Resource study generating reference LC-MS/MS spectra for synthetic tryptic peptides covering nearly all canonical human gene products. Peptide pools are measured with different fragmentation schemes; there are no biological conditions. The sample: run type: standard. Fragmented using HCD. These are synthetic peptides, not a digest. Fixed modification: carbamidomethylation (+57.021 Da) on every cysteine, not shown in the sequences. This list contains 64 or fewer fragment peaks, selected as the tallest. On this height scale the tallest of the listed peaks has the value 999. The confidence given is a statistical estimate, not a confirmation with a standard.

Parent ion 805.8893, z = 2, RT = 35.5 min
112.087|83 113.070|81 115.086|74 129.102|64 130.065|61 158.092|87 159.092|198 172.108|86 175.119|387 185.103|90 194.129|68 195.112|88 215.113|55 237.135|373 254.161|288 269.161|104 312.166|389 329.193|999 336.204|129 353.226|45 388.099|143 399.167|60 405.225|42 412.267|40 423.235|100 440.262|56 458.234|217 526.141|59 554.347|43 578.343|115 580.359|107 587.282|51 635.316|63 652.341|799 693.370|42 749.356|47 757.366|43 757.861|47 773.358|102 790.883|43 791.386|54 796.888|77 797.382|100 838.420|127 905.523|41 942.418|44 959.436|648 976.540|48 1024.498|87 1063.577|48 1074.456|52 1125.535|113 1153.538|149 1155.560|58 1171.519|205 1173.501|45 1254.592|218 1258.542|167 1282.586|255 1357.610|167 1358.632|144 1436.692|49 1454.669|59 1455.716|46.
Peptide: PRVSPDWWEEPGR (prob. 99%)
Molecular formula: C73H103N21O21
Precursor mass error: +0.2 ppm
Share of listed intensity explained: 76%
Measured neutral mass: 1609.764 Da
Fragment ions:
imm. R-17	112.087
y1-17	158.092
imm. W	159.092
y1	175.119
y2-17	215.113
b2-17	237.135
b2	254.161
y3-17	312.166
y3	329.193
b3-17	336.204
b3	353.226
int PDW	399.167
a4	412.267
b4-17	423.235
b4	440.262
y4	458.234
y5	587.282
b6-17	635.316
b6	652.341
y12(2+)	757.366
y6	773.358
prec-18(2+)	796.888
prec-17(2+)	797.382
b7	838.420
y7-17	942.418
y7	959.436
b8	1024.498
y8	1074.456
b9	1153.538
y9	1171.519
a10	1254.592
y10	1258.542
b10	1282.586
y11	1357.610